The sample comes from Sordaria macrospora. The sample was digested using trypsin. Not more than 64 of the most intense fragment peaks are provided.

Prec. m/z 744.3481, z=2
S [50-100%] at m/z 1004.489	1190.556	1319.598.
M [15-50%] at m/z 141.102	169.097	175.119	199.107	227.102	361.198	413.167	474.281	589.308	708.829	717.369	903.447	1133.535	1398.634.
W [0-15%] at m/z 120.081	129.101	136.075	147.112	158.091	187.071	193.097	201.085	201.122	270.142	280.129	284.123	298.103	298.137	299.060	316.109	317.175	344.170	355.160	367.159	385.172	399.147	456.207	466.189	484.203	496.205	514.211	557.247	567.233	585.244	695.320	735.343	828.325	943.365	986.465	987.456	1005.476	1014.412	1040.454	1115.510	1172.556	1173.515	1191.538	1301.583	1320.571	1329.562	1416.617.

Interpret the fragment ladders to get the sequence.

A precursor at m/z 744.3481 with charge 2+ means a neutral mass of 1486.682 Da.

The y series is read from the C-terminus and starts from water plus a proton (19.018):
y1 175.119: +156.101 = R
y2 361.198: +186.079 = W
y3 474.281: +113.083 = L/I
y4 589.308: +115.027 = D
y5 717.369: +128.061 = Q
y6 903.447: +186.078 = W
y7 1004.489: +101.042 = T
y8 1133.535: +129.046 = E
y9 1190.556: +57.021 = G
y10 1319.598: +129.042 = E
The gap from the last y ion to the whole peptide (MH+) is 168.09, which corresponds to a gap that may be A + P (this step gives no order)

b series | from N-terminus | start H+ (1.007):
b2 169.097: +168.090 = a gap that may be A + P (this step gives no order)
b3 298.137: +129.040 = E
b4 355.160: +57.023 = G
b5 484.203: +129.043 = E
b 1014.412: +530.209 = a stretch of undetermined residues
Taking water and the last b ion from MH+ leaves 455.27 = a stretch of undetermined residues

Sequence with mass gaps: [gap 168.090]EGETWQDLWR. L is written for L/I.

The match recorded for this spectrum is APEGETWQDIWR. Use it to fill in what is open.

- AP: calculated 168.090, observed 168.090
Its calculated mass is 1486.684 Da, and the precursor gives 1486.682.

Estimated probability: 99%
Labelled peaks: y1 = 175.119, y2 = 361.198, y3 = 474.281, y4 = 589.308, y5 = 717.369, y6 = 903.447, y7 = 1004.489, y8 = 1133.535, y9 = 1190.556, y10 = 1319.598, y11(2+) = 708.829, b2 = 169.097, b3 = 298.137, b4 = 355.160, b5 = 484.203, b9 = 1014.412, y1-17 = 158.091, y2-17 = 344.170, y9-18 = 1172.556, y10-18 = 1301.583, y11-18 = 1398.634, b3-18 = 280.129, b5-18 = 466.189, a2 = 141.102, a3 = 270.142, a5 = 456.207, precursor-18(2+) = 735.343, EG internal = 187.071, PE-28 internal = 199.107, PE internal = 227.102, PEG internal = 284.123, PEGE internal = 413.167, PEGET internal = 514.211